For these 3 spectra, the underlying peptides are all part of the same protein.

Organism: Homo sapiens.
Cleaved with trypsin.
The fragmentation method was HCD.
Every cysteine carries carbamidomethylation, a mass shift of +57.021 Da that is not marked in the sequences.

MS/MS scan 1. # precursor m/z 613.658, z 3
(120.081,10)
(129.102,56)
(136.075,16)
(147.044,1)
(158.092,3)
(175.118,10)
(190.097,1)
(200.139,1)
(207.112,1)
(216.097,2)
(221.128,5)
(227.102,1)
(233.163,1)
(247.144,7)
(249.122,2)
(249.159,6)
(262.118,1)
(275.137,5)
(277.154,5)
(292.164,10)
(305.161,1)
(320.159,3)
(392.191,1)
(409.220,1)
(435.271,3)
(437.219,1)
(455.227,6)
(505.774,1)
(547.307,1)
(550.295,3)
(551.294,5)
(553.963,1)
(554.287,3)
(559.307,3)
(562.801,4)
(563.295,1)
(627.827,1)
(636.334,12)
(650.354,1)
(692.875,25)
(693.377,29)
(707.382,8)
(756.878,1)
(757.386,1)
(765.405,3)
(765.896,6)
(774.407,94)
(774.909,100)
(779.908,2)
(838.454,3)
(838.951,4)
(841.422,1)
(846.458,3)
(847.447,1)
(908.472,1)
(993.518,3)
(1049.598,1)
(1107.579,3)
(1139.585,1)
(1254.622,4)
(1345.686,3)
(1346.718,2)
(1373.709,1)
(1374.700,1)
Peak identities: {"y13++ isotope": 774.909, "y13++": 774.407, "y12++ isotope": 693.377, "y12++": 692.875, "imm(Y)": 136.075, "y11++": 636.334, "b2": 292.164, "imm(F)": 120.081, "y1": 175.118, "y7": 707.382, "int. YL-CO": 249.159, "b3": 455.227, "y13-NH3++": 765.896, "y5": 551.294, "int. YL": 277.154, "b2-NH3": 275.137, "y14++ isotope": 838.951, "y11-NH3": 1254.622, "y10++": 562.801, "y9-NH3": 993.518, "y10-NH3++": 554.287, "y1-NH3": 158.092, "y14++": 838.454, "y8-NH3": 846.458, "y14+++": 559.307, "y13-H2O++": 765.405, "b3-H2O": 437.219, "y3": 409.220, "y3-NH3": 392.191, "y11-NH3++": 627.827, "y9++": 505.774, "y2-NH3": 305.161, "int. FN": 262.118, "y6": 650.354}
ID: YKYLFNFRGVAASFR (confidence 99%)

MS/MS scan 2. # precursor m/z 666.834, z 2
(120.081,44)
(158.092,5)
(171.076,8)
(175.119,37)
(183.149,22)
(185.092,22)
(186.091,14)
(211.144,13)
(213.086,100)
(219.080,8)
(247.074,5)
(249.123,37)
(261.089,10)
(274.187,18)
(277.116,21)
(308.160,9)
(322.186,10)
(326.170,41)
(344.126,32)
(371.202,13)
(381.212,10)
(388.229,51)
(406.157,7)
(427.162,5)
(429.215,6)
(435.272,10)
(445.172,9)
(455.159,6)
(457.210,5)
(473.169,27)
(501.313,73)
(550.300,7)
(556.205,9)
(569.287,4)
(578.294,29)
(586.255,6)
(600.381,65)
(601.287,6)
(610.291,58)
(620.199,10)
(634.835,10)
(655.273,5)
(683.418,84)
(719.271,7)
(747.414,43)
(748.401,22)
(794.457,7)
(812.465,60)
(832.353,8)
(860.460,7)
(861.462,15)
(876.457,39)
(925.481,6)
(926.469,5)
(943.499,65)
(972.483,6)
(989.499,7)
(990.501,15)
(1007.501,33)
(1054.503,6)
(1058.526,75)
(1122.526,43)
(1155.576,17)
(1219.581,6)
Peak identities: {"int. PD": 213.086, "y6-CH4SO": 683.418, "y9-CH4SO": 1058.526, "y4": 501.313, "y5": 600.381, "y8-CH4SO": 943.499, "y7-CH4SO": 812.465, "y10++": 610.291, "y3": 388.229, "y9": 1122.526, "y6": 747.414, "b3": 326.170, "y7": 876.457, "y1": 175.119, "y8": 1007.501, "int. PDM": 344.126, "y10-CH4SO++": 578.294, "int. PDME": 473.169, "a2": 183.149, "int. PD-CO": 185.092, "y2": 274.187, "y10-CH4SO": 1155.576, "b2": 211.144, "y3-NH3": 371.202, "int. PDMEM(ox)": 620.199, "int. ME": 261.089, "precursor-CH4SO++": 634.835, "b3-H2O": 308.160, "int. DM-CO": 219.080, "b7": 832.353, "int. PDMEM(ox)V": 719.271, "a4": 429.215, "y10-H2O++": 601.287, "b5": 586.255, "y10": 1219.581, "y1-NH3": 158.092, "int. DM": 247.074, "b4": 457.210}
ID: LPDMEM(ox)VINVR (confidence 99%)

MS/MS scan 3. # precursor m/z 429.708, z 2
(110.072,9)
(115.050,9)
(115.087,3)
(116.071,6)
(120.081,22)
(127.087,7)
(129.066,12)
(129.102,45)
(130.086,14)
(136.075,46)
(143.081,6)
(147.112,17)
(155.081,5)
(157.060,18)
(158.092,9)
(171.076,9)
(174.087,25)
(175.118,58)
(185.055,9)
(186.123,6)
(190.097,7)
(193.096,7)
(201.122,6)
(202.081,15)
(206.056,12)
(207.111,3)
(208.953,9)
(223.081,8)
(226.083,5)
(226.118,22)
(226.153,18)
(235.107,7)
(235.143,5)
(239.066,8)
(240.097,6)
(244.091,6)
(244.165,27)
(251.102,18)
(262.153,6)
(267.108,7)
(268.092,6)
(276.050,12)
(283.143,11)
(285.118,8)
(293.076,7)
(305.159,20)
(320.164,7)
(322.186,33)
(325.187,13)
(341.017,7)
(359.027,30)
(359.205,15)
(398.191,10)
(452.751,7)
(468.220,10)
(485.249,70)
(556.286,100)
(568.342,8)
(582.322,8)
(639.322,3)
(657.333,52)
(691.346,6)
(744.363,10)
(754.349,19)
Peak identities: {"y4": 556.286, "y3": 485.249, "y1": 175.118, "y5": 657.333, "imm(Y)": 136.075, "y2": 322.186, "a2": 174.087, "imm(F)": 120.081, "y2-NH3": 305.159, "b2": 202.081, "y3-NH3": 468.220, "y6": 744.363, "y1-NH3": 158.092, "b2-NH3": 185.055, "b3-H2O": 285.118, "int. AY": 235.107, "y5-H2O++": 320.164, "int. AY-CO": 207.111, "y5-H2O": 639.322}
ID: NSTAYFR (confidence 99%)

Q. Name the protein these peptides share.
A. Protein O-glucosyltransferase 1 (POGLUT1, Q8NBL1).

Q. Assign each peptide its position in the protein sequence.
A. LPDMEMVINVR (122-132), NSTAYFR (204-210), YKYLFNFRGVAASFR (265-279).

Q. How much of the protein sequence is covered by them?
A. Of 392 residues, they cover 33 (8%).